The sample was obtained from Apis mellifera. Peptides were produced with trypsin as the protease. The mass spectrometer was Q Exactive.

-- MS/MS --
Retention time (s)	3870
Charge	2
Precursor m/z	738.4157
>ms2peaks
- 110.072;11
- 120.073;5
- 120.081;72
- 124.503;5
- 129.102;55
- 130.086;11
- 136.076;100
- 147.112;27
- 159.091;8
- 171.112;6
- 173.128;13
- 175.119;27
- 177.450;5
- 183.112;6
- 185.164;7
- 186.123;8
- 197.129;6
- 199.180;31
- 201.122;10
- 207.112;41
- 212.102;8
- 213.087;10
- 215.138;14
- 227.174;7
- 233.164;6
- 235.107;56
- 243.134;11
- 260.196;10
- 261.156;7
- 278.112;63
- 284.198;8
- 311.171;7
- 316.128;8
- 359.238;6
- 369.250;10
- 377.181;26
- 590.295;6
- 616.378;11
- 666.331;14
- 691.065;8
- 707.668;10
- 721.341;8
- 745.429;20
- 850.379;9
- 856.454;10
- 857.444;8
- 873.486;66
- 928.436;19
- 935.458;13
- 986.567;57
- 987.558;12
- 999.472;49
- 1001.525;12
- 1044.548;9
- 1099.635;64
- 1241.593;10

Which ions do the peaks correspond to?
y1 at 175.12, y3 at 359.24, y6 at 616.38, y7 at 745.43, y8 at 873.49, y9 at 986.57, y10 at 1099.64, b2 at 278.11, b3 at 377.18, y8-NH3 at 856.45, immonium Y at 136.08

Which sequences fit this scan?
YNVLLQESGIALR - very high

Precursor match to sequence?
The theoretical m/z is 738.4145, which gives an error of +1.7 ppm.

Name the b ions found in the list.
b2 and b3.

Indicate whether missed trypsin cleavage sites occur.
No site was missed.

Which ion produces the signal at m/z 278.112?
The m/z 278.112 peak is b2, meaning the first 2 residues (YN), charge 1+.